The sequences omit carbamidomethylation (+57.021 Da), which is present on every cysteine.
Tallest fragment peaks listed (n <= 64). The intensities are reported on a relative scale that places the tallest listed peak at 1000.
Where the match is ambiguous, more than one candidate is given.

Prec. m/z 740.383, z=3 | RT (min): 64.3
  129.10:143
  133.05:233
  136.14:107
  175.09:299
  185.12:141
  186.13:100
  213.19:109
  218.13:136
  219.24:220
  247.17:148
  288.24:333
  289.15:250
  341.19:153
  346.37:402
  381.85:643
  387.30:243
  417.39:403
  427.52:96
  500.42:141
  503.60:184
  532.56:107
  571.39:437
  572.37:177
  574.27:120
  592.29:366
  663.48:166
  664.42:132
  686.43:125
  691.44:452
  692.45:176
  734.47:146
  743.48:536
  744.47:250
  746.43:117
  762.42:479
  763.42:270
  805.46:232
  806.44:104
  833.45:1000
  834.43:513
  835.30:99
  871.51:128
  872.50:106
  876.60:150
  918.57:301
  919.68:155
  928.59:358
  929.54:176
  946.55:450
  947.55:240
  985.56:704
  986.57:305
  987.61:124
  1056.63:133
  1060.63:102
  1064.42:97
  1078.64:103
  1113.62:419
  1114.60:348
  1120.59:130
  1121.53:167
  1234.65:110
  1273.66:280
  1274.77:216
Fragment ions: 175.09 y1 | 288.24 y2 | 387.30 y3 | 500.42 y4 | 571.39 y5 | 686.43 y6 | 743.48 y7 | 871.51 y8 | 928.59 y9 | 985.56 y10 | 1056.63 y11 | 1113.62 y12 | 1273.66 y13 | 592.29 b6 | 691.44 b7 | 346.37 b7 2+ | 762.42 b8 | 381.85 b8 2+ | 833.45 b9 | 417.39 b9 2+ | 946.55 b10 | 1234.65 b13 | 341.19 b4-NH3 | 574.27 b6-H2O | 129.10 a1 | 918.57 a10 | 805.46 a9 or y17-H2O 2+ | 136.14 imm Y | 572.37 y5 iso1 | 692.45 b7 iso1 | 744.47 y7 iso1 | 763.42 b8 iso1 | 834.43 b9 iso1 | 947.55 b10 iso1 | 986.57 y10 iso1 | 1114.60 y12 iso1 | 1274.77 y13 iso1
Ranked matches:
- RGSGYAVAALCGAGGQGDALVLR - 0.99
Theoretical neutral mass: 2218.1277 Da
Share of listed intensity explained: 76%
Protein match: Probable acetyl-CoA acetyltransferase (MSMEG_4920, A0R1Y7)
Location: 365-387
Protein's organism: Mycolicibacterium smegmatis
Order not fixed by the main ion series: R1-A6

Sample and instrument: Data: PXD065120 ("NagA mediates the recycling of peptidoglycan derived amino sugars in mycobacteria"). The analysed material came from Mycolicibacterium smegmatis. Recorded for this sample: material: whole cells; medium: Middlebrook 7H9; time: mid-exponential phase (OD600 0.8); genotype: nagA deletion mutant. Protease: trypsin. The measurements were made on Orbitrap Fusion. Expect fragment mass errors of up to 0.5 m/z.